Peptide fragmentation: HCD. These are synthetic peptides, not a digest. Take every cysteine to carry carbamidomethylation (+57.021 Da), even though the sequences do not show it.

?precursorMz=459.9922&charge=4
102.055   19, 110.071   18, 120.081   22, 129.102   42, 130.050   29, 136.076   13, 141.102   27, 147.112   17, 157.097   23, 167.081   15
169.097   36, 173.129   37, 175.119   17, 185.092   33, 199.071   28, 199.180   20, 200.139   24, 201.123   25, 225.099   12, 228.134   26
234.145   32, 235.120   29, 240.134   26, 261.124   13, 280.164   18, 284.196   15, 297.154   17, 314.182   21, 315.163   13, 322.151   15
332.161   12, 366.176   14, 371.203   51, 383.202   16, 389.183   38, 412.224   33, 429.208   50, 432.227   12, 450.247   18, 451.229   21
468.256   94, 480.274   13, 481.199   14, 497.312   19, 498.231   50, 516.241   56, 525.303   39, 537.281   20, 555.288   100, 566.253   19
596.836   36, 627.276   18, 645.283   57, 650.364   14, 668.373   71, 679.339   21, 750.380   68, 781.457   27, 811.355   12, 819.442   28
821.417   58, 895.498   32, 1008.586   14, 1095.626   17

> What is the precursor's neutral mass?
Applying (m/z − 1.00728) × 4 yields 1835.940 Da.

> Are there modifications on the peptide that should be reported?
No, none to report.

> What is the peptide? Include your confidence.
* KGQDSEPSLNLLSPHSK	very high, 99%

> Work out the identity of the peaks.
102.06 = imm(E); 110.07 = imm(H); 129.10 = y1-H2O; 147.11 = y1; 157.10 = int. PS-CO; 167.08 = int. PS-H2O; 169.10 = b2-NH3; 173.13 = int. SL-CO; 185.09 = int. PS; 200.14 = int. LN-CO; 201.12 = int. SL; 225.10 = int. HS; 228.13 = int. LN; 234.15 = y2; 235.12 = int. PH; 297.15 = b3-NH3; 314.18 = b3; 322.15 = int. SPH; 371.20 = y3; 429.21 = b4; 450.25 = y4-H2O; 451.23 = y4-NH3; 468.26 = y4; 498.23 = b5-H2O; 516.24 = b5; 525.30 = int. PSLNL; 537.28 = y5-H2O; 555.29 = y5; 596.84 = y11(2+); 627.28 = b6-H2O; 645.28 = b6; 650.36 = y6-H2O; 668.37 = y6; 781.46 = y7; 811.36 = b8-H2O; 895.50 = y8; 1008.59 = y9